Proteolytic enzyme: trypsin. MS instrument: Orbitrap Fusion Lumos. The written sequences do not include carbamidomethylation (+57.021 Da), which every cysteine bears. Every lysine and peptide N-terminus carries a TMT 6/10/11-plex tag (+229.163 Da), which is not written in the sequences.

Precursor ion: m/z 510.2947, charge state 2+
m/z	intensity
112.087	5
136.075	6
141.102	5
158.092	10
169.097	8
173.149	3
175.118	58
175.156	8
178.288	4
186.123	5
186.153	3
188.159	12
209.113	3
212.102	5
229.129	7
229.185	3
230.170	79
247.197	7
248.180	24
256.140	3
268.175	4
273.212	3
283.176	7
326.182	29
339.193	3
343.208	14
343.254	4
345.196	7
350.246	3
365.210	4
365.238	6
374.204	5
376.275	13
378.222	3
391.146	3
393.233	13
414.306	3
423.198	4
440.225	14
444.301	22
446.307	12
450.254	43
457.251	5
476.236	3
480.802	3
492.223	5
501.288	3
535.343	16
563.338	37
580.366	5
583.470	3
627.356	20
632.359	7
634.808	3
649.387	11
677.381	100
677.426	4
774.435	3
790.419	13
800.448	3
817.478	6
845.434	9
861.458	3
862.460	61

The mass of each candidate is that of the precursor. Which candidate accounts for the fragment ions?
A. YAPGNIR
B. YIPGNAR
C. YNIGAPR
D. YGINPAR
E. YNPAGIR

D, sequence YGINPAR. The b and y ions that match come to 3 for A, 5 for B, 5 for C, 10 for D and 3 for E.

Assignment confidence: 95%
Fragment matches: 112.087 = imm(R-NH3), 136.075 = imm(Y), 141.102 = PA-CO internal, 158.092 = y1-NH3, 169.097 = PA internal, 175.118 = y1, 212.102 = NP internal, 229.129 = y4 2+, 230.170 = whole tag, 326.182 = y3-NH3, 343.208 = y3, 365.238 = a1, 393.233 = b1, 440.225 = y4-NH3, 450.254 = b2, 457.251 = y4, 501.288 = precursor-H2O 2+, 535.343 = a3, 563.338 = b3, 627.356 = y6, 649.387 = a4, 677.381 = b4, 774.435 = b5